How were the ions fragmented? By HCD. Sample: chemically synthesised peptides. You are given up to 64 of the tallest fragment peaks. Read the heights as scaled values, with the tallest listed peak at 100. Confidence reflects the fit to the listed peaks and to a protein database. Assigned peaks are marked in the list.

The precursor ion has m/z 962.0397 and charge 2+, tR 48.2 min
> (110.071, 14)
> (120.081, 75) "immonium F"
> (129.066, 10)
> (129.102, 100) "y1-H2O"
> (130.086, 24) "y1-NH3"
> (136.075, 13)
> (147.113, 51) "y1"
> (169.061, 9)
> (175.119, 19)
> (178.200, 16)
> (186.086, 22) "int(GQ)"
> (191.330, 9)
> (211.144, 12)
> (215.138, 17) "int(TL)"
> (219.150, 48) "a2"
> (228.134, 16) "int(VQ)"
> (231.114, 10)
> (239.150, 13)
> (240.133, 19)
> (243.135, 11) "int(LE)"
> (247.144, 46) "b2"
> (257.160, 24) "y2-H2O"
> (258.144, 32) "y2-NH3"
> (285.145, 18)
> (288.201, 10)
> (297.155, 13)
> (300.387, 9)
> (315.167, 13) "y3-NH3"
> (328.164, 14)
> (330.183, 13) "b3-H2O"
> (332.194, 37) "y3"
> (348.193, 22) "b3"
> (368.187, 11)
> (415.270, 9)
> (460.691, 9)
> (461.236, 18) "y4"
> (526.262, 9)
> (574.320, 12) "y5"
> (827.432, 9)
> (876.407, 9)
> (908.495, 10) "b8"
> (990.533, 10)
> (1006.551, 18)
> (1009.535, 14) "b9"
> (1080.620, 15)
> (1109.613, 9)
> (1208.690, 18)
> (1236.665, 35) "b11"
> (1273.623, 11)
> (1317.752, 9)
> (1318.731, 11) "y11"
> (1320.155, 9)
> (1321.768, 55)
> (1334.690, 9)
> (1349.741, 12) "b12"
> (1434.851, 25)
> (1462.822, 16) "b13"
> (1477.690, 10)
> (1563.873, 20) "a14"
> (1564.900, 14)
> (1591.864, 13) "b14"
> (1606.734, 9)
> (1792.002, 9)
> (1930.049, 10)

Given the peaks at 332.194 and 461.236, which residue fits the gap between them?
Subtraction gives 129.042, which matches the residue mass of glutamate (E) (129.043).

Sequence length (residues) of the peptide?
The peptide has 17 residues.

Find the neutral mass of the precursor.
Subtract 1.00728 from the m/z and multiply the result by 2: 1922.065 Da.

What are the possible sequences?
1) VFTLSGFRTVQILEGQK 0.99

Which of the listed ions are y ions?
y1, y3, y4, y5 and y11.

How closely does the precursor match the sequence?
The calculated m/z equals 962.0386; accordingly, the error equals +1.2 ppm.

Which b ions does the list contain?
b2, b3, b8, b9, b11, b12, b13 and b14.

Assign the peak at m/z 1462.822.
The peak at m/z 1462.822 belongs to b13, i.e. the first 13 residues (VFTLSGFRTVQIL), charge 1+.